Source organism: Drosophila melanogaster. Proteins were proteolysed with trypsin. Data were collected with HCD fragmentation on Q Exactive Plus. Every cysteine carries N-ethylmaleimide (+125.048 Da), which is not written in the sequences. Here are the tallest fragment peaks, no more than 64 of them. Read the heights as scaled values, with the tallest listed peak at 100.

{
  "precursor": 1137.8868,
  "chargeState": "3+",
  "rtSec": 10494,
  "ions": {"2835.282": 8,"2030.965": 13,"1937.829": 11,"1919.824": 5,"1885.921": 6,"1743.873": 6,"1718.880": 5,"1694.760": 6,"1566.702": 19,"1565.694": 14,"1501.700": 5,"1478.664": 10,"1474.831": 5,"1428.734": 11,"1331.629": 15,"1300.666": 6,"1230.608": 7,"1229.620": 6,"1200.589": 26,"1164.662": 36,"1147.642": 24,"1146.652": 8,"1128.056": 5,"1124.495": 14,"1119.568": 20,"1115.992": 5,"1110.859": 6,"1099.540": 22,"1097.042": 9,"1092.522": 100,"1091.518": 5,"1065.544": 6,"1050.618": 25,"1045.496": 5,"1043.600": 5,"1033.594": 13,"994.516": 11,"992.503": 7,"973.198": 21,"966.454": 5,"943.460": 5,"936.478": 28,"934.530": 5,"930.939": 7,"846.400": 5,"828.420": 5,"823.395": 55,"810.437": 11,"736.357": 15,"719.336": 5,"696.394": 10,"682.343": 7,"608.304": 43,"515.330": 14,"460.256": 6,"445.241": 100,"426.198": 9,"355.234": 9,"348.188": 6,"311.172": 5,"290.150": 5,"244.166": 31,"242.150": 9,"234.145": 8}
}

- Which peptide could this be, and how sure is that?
  QLIKPEELVNPNVDEQSM[+15.9949]MTYLSQYPNSK (confidence 95%)

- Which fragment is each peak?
  445.24 y4, 823.40 y7, 608.30 y5, 1164.66 b10, 936.48 y8, 1200.59 y10, 1050.62 b9, 1147.64 b10-NH3, 1099.54 y9, 1566.70 y13 13C, 736.36 y6, 1331.63 y11, 1565.69 y13, 1124.50 y19++, 1033.59 b9-NH3, 1937.83 y16, 1478.66 y12, 426.20 int(PNVD), 242.15 b2, 355.23 b3, 1146.65 b10-H2O, 234.15 y2, 682.34 int(PEELVN), 348.19 y3, 1919.82 y16-H2O, 1718.88 b15, 311.17 int(VNP), 1501.70 y13-CH4SO, 1115.99 y19-NH3++, 1474.83 b13, 934.53 b8-NH3, 719.34 y6-NH3

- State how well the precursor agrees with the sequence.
  Computed m/z 1137.8864, giving +0.3 ppm error.

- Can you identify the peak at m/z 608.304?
  For m/z 608.304, the assignment is y5: the last 5 residues (YPNSK), charge 1+.

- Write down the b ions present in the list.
  b2, b3, b9, b10, b13 and b15.

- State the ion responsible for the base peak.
  The signal at m/z 445.241 corresponds to y4, namely the last 4 residues (PNSK), charge 1+.